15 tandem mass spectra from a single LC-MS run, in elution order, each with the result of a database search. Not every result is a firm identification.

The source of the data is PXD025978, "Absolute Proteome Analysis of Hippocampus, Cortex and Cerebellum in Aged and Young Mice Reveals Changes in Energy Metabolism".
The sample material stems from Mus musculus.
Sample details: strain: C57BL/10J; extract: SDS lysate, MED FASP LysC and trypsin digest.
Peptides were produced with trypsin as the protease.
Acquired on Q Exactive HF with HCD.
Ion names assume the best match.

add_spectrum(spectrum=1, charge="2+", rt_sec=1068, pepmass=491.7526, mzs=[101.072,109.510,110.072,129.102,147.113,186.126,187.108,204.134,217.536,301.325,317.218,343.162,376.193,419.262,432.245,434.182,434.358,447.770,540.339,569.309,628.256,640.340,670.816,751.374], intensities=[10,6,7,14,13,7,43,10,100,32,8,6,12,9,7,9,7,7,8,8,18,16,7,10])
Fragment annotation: y1 +K 147.113, y2 +G 204.134, y3 +L 317.218, y4 +D 432.245, y5 +H 569.309, y6 +A 640.340, b3 +DVQ 343.162, y1-18 129.102, y7-17 751.374, y7-17^2 376.193, a2 187.108, Q immonium 101.072, H immonium 110.072
Likeliest peptide: DVQAHDLGK
Confidence: 0.99
Mods: none | Elemental formula: C41H67N13O15 | Bond coverage: 6 of 8 | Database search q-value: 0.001 | Measured neutral mass: 981.491 Da | Residues whose order the peaks leave open: D1-Q3

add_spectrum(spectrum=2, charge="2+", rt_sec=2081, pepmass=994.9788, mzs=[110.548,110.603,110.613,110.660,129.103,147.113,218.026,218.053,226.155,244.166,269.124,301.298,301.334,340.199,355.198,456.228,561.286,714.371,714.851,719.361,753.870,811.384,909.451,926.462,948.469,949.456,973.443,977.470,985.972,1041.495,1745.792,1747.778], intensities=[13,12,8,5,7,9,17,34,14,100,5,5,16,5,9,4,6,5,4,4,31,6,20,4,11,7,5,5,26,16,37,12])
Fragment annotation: y1 +K 147.113, y2 +P 244.166, y5 +STE 561.286, y7 +TG 719.361, y10 +TGA 948.469, y15^2 753.870, y16^2 +N[+0.9840] 811.384, y18^2 +PV 909.451, b3 +GNP 269.124, b9 926.462, b10 +D 1041.495, b15^2 714.851, b18 +STE 1745.792, y1-18 129.103, y2-18 226.155, y3-18 355.198, precursor-18^2 985.972
Likeliest peptide: GNPVN[+0.9840]STRVDTGATGSTEPK
Confidence: 0.98
Mods: deamidation on N5 | Elemental formula: C80H133N25O34 | Bond coverage: 10 of 19 | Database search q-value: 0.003 | Measured neutral mass: 1987.943 Da | Residues whose order the peaks leave open: G1-N2, S6-V9, T11-A13, T14-G15, S16-E18

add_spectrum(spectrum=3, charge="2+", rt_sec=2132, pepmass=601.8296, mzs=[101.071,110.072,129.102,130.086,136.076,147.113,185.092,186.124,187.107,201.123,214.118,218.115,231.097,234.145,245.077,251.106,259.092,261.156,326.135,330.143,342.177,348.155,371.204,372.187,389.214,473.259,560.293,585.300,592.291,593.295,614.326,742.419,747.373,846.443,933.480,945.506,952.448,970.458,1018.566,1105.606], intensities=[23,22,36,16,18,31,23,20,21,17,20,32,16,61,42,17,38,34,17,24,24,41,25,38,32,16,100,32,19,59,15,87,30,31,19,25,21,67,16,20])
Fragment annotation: y1 +K 147.113, y6 742.419, y8 +YI 1018.566, y9 +S 1105.606, b2 +PS 185.092, b3 +Y 348.155, y1-18 129.102, y1-17 130.086, b3-18 330.143, int(DRV) 371.204, Q immonium 101.071, Y immonium 136.076
Likeliest peptide: PSYIPDRVQK
Confidence: 0.99
Mods: none | Elemental formula: C54H87N15O16 | Bond coverage: 5 of 9 | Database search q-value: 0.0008 | Measured neutral mass: 1201.645 Da | Residues whose order the peaks leave open: P5-Q9

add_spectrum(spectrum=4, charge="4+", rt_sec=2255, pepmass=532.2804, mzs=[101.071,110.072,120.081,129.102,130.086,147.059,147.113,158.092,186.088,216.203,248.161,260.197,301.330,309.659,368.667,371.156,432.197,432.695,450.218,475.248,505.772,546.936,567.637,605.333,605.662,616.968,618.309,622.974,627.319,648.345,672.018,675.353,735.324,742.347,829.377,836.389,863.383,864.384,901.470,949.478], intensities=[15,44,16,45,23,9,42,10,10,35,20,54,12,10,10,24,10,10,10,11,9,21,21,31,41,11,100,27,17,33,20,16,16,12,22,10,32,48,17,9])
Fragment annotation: y1 +K 147.113, y2 +L 260.197, y17^4 475.248, b8 901.470, b15^3 546.936, b17^3 +LD 622.974, y1-18 129.102, y1-17 130.086, Q immonium 101.071, H immonium 110.072
Likeliest peptide: IDSRTVTQHSN[+0.9840]GARNLDLK
Confidence: 0.40
Alternatives: IDSRTVTQHSNGARN[+0.9840]LDLK (0.20); another sequence or form (0.40)
Measured neutral mass: 2125.092 Da

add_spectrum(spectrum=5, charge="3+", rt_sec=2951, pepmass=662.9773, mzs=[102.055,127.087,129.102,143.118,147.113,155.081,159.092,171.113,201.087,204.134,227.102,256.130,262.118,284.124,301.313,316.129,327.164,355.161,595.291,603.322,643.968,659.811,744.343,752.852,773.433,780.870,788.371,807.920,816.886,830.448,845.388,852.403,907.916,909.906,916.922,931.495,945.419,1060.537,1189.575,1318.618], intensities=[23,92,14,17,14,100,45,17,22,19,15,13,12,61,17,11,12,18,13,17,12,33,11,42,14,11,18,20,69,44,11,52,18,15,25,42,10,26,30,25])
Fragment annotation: y1 +K 147.113, y2 +G 204.134, y5 +NRE 603.322, y7 +GL 773.433, y8 +G 830.448, y9 +T 931.495, y10 +E 1060.537, y11 +E 1189.575, y11^2 595.291, y12 +E 1318.618, y12^2 659.811, y13^2 +W 752.852, y14^2 +A 788.371, y15^2 +G 816.886, y16^2 +A 852.403, y17^2 +E 916.922, y18^3 +P 643.968, b2 +GP 155.081, b3 +E 284.124, b4 +A 355.161, y1-18 129.102, y13-17^2 744.343, y17-18^2 907.916, a2 127.087, a3 256.130, a4 327.164, int(GL-28) 143.118, int(GL) 171.113, int(EA) 201.087, int(PE) 227.102, int(WE) 316.129, E immonium 102.055, W immonium 159.092
Likeliest peptide: GPEAGAWEEETGGLNREGK
Confidence: 0.99
Mods: none | Elemental formula: C83H127N25O32 | Bond coverage: 15 of 18 | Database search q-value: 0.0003 | Measured neutral mass: 1985.910 Da | Residues whose order the peaks leave open: G13-L14, N15-E17

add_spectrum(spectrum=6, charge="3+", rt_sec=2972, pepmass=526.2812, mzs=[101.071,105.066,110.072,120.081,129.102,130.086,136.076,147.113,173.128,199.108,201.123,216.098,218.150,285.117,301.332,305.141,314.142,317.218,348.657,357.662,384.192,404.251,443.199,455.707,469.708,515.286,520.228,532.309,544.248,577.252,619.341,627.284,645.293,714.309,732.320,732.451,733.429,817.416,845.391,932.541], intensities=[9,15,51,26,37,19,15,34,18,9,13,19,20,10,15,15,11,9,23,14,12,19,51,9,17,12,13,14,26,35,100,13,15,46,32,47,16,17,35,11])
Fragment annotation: y1 +K 147.113, y2 +A 218.150, y3 +V 317.218, y4 +S 404.251, y5 +Q 532.309, y6 +S 619.341, y9 +SLL 932.541, b4 443.199, b5 +T 544.248, b6 +T 645.293, b7 +S 732.320, y1-18 129.102, y1-17 130.086, y2-17 201.123, y5-17 515.286, b6-18 627.284, b7-18^2 357.662, int(SQ) 216.098, Q immonium 101.071
Likeliest peptide: RGNN[+0.9840]TTSLLSQSVAK
Confidence: 0.65
Alternatives: RGN[+0.9840]NTTSLLSQSVAK (0.30)
Measured neutral mass: 1575.822 Da

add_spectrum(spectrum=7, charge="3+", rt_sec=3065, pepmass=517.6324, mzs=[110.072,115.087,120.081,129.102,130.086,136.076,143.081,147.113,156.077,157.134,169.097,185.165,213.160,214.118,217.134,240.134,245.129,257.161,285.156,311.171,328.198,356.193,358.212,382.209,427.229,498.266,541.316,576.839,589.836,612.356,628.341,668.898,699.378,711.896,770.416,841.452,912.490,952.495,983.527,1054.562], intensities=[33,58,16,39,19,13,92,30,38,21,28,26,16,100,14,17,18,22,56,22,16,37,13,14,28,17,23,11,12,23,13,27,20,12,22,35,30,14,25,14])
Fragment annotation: y1 +H 156.077, y9 952.495, y11^2 +LL 589.836, y13^2 +PF 711.896, b3-17 356.193, H immonium 110.072, F immonium 120.081
Likeliest peptide: KPFLLGPQRLSSAH
Confidence: 0.85
Alternatives: another sequence or form (0.15)
Mods: none | Elemental formula: C71H115N21O18 | Bond coverage: 4 of 13 | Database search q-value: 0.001 | Measured neutral mass: 1549.875 Da | Residues whose order the peaks leave open: P2-F3, G6-A13

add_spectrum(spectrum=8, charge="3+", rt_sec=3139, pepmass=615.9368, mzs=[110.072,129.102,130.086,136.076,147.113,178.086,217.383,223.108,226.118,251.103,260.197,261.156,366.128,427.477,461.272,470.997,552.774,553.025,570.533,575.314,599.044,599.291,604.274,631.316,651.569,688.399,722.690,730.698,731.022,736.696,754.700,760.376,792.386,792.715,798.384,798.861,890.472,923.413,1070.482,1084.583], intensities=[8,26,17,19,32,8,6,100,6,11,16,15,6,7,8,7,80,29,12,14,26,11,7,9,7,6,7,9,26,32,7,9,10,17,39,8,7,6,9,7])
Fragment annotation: y1 +K 147.113, y2 +I 260.197, y8 923.413, y9 +F 1070.482, y10^2 +H 604.274, b2 +SY 251.103, b3 +D 366.128, y1-18 129.102, y1-17 130.086, a2 223.108, H immonium 110.072, Y immonium 136.076
Likeliest peptide: SYDATTHFETTCNDIK
Confidence: 0.90
Mods: none | Elemental formula: C78H116N20O30S | Bond coverage: 7 of 15 | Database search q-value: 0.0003 | Measured neutral mass: 1844.789 Da | Residues whose order the peaks leave open: S1-Y2, A4-T6, E9-D14

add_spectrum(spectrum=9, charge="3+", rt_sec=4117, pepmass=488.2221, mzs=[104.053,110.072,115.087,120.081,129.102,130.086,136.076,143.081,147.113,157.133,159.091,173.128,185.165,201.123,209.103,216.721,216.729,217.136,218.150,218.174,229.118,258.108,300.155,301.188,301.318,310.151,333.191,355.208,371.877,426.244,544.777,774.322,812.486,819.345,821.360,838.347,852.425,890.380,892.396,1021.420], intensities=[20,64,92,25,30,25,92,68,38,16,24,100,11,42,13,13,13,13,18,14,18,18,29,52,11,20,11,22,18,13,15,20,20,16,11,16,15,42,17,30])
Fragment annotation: none
Likeliest peptide: none found
Measured neutral mass: 1461.644 Da

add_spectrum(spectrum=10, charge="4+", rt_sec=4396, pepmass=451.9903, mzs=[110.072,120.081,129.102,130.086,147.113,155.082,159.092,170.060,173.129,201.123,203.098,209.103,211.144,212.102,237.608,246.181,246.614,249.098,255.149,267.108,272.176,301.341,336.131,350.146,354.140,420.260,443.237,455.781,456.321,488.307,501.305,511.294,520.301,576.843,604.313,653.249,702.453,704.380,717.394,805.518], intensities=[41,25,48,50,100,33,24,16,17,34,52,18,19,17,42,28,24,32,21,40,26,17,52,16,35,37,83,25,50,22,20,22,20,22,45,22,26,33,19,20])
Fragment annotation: y1 +K 147.113, y2 +V 246.181, y4 +PL 456.321, y6 +FV 702.453, y7^2 +H 420.260, y8^2 +A 455.781, y9^2 +E 520.301, y10^2 +L 576.843, b2 +EH 267.108, b3 +S 354.140, b6 +PSD 653.249, y1-18 129.102, y1-17 130.086, y9-18^2 511.294, y13-18^2 717.394, b2-18 249.098, b3-18 336.131, int(AH) 209.103, int(PL) 211.144, H immonium 110.072, F immonium 120.081
Likeliest peptide: EHSPSDLEAHFVPLVK
Confidence: 0.90
Mods: none | Elemental formula: C82H125N21O25 | Bond coverage: 10 of 15 | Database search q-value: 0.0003 | Measured neutral mass: 1803.932 Da | Residues whose order the peaks leave open: E1-H2, P4-D6, F11-V12, P13-L14

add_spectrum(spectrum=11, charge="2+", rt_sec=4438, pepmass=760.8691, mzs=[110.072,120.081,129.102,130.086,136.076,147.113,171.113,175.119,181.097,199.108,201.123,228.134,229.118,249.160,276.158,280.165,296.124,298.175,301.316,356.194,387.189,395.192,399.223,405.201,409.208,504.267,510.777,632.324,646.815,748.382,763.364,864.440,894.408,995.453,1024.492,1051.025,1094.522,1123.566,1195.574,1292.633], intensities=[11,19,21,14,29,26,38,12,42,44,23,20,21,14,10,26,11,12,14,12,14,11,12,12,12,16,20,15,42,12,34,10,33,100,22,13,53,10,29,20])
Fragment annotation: y1 +K 147.113, y2 +E 276.158, y3 +E 405.201, y4 +V 504.267, y5 +Q 632.324, y6 +M 763.364, y7 +M 894.408, y8 +T 995.453, y9 +V 1094.522, y10 +T 1195.574, y11 +P 1292.633, y11^2 646.815, b2 +ID 229.118, y1-18 129.102, y1-17 130.086, y3-18 387.189, b4-18 409.208, a2 201.123, a3 298.175, int(PT-28) 171.113, int(PT-18) 181.097, int(PT) 199.108, int(QV) 228.134, int(PTVT) 399.223
Likeliest peptide: IDPTVTMMQVEEK
Confidence: 0.99
Mods: none | Elemental formula: C64H109N15O23S2 | Bond coverage: 11 of 12 | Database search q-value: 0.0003 | Measured neutral mass: 1519.724 Da | Residues whose order the peaks leave open: I1-D2

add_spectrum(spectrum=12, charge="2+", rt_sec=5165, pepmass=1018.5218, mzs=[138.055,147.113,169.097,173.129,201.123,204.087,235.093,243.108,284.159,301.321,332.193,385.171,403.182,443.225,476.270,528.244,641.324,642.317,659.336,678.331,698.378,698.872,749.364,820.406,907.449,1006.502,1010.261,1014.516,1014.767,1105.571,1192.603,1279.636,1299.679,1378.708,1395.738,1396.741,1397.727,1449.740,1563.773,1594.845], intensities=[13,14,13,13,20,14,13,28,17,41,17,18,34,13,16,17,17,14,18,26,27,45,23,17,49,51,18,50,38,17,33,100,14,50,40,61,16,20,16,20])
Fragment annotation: none
Likeliest peptide: none found
Measured neutral mass: 2035.029 Da

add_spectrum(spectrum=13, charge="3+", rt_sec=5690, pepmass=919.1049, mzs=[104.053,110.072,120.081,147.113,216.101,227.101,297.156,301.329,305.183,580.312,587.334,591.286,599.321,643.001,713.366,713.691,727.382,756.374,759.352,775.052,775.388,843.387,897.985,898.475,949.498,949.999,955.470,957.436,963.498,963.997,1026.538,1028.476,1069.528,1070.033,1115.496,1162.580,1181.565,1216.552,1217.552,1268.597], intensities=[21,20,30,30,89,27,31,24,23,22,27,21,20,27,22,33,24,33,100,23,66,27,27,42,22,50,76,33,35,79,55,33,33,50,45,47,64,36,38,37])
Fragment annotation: y1 +K 147.113, y6 759.352, y8 +PV 955.470, y10 +PE 1181.565, y10^2 591.286, y11 +S 1268.597, int(PAQ) 297.156, F immonium 120.081
Likeliest peptide: DPEEATLSFPAQSLSPEPVPQEEEK with an M+1 precursor
Confidence: 0.90
Mods: none | Elemental formula: C120H184N28O46 | Bond coverage: 5 of 24 | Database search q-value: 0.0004 | Measured neutral mass: 2754.293 Da (M+1 peak) | Residues whose order the peaks leave open: D1-L14, P16-E17, P18-V19, P20-E24

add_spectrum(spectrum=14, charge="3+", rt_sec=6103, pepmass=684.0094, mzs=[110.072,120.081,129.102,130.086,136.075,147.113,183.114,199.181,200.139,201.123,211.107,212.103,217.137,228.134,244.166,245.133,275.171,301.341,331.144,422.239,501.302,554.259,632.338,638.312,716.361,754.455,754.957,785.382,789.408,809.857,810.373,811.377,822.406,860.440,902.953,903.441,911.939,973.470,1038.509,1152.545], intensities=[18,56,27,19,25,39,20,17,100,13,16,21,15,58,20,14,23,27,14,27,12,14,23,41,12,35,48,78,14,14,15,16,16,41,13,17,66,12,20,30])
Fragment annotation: y1 +K 147.113, y3 +GA 275.171, y4 +F 422.239, y6 +SE 638.312, y7 +F 785.382, y15^2 860.440, y16^2 +C 911.939, b2 +NL 228.134, b3 +C 331.144, b9 1038.509, b10 +N 1152.545, y1-18 129.102, y1-17 130.086, y2-17 201.123, b2-17 211.107, a2 200.139, F immonium 120.081
Likeliest peptide: NLCPRPEIDNIFSEFGAK
Confidence: 0.99
Mods: none | Elemental formula: C91H140N24O28S | Bond coverage: 9 of 17 | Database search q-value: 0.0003 | Measured neutral mass: 2049.006 Da | Residues whose order the peaks leave open: N1-L2, P4-D9, S13-E14, G16-A17

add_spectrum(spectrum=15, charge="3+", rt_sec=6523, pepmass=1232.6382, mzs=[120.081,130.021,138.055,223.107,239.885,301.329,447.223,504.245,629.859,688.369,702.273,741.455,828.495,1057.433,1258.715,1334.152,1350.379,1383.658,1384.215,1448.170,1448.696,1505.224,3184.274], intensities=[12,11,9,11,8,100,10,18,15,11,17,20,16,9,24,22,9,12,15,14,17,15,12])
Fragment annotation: y6 741.455, y7 +S 828.495, y11 1258.715, y11^2 629.859, y24^2 1334.152, b4 447.223, b5 +G 504.245, b7 +LA 688.369, F immonium 120.081
Likeliest peptide: LADFGLAIEVEGEQQAWFGFAGTPGYLSPEVLRK
Confidence: 0.50
Alternatives: LADFGLAIEVQGEQQAWFGFAGTPGYLSPEVLRK with an M+1 precursor (0.05); another sequence or form (0.45)
Measured neutral mass: 3694.893 Da